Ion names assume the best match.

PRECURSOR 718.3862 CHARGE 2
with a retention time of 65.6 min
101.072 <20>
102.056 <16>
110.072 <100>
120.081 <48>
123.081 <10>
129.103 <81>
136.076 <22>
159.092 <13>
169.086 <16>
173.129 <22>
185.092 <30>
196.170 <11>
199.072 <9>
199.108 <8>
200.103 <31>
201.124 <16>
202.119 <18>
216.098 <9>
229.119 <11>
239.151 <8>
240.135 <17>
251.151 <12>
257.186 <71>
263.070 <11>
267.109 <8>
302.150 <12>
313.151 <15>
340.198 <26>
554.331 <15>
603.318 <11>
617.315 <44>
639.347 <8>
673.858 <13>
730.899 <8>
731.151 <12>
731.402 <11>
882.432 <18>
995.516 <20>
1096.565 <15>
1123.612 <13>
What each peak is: 340.198 = y3, 639.347 = y6, 882.432 = y8, 995.516 = y9, 1123.612 = y10, 185.092 = b2, 313.151 = b3, 554.331 = b5, 1096.565 = b10, 617.315 = b11²⁺, 673.858 = b12²⁺, 101.072 = imm Q, 102.056 = imm E, 110.072 = imm H
Peptide call: [Acetyl]-AAQKINEGLEHLA (prob. 0.99)
Modifications: acetylation on the N-terminus
Chemical formula: C62H102N18O21
Theoretical neutral mass: 1434.7467 Da
Precursor mass error: +7.8 ppm
Bonds covered: 8 of 12
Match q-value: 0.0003
Measured neutral mass: 1434.758 Da

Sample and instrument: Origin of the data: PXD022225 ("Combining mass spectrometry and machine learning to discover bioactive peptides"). Sample source (organism): Mus musculus. Experimental condition: material: brain; strain: C57BL/KS; genotype: Lepr db/+; health: lean control; time: age 15 weeks. Take into account that no protease digestion was applied to these peptides. Which fragmentation method? HCD.